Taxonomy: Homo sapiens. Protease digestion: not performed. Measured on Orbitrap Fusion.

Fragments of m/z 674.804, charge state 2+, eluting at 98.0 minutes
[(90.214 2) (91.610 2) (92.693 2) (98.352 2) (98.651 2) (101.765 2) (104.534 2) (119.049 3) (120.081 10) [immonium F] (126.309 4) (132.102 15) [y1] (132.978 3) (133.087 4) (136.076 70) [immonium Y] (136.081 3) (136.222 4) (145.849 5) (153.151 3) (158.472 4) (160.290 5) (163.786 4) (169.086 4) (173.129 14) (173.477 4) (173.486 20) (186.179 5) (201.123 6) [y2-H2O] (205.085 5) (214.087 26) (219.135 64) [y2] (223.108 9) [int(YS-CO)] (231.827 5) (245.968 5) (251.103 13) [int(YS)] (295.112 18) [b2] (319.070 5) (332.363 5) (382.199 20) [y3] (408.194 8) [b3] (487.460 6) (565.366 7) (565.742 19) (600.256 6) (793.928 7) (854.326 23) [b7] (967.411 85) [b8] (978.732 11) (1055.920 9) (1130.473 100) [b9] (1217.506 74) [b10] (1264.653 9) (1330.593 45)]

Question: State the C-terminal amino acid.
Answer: Leucine or isoleucine (L/I)

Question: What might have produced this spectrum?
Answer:
1) FM[Oxidation]LSDDEIYSL (0.99)